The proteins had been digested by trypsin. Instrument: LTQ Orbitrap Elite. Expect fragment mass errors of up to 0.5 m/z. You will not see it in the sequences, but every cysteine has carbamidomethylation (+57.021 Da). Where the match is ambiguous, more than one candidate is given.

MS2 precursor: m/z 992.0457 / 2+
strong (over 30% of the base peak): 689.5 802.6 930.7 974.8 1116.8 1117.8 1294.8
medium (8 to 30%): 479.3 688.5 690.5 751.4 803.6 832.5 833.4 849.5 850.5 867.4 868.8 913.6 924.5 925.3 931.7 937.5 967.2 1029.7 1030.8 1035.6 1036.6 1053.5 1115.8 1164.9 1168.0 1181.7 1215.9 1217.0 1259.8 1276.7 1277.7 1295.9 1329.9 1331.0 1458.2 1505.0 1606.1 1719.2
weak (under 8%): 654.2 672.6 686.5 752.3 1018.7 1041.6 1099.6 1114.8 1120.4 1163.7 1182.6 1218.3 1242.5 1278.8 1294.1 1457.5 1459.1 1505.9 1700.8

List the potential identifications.
* YGGTFQNVSVQLPITLNK[+4.0251] (prob. 99%)

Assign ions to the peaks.
479.3 y4
672.6 y6-NH3
689.5 y6
690.5 y6 M+1
751.4 b7-NH3
752.3 b7-NH3 M+1
802.6 y7
803.6 y7 M+1
849.5 b8-H2O
850.5 b8-NH3
867.4 b8
913.6 y8-NH3
930.7 y8
931.7 y8 M+1
937.5 b9-NH3
1029.7 y9
1030.8 y9 M+1
1035.6 b10-H2O
1053.5 b10
1099.6 y10-NH3
1116.8 y10
1117.8 y10 M+1
1163.7 b11-H2O
1181.7 b11
1182.6 b11 M+1
1215.9 y11
1217.0 y11 M+1
1276.7 b12-H2O
1277.7 b12-NH3
1278.8 b12-NH3 M+1
1294.8 b12
1295.9 b12 M+1
1329.9 y12
1331.0 y12 M+1
1505.0 b14
1505.9 b14 M+1
1700.8 b16-H2O

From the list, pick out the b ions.
b8, b10, b11, b12 and b14.

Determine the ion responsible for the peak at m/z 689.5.
Identity of m/z 689.5: y6 - the last 6 residues (PITLNK), charge 1+.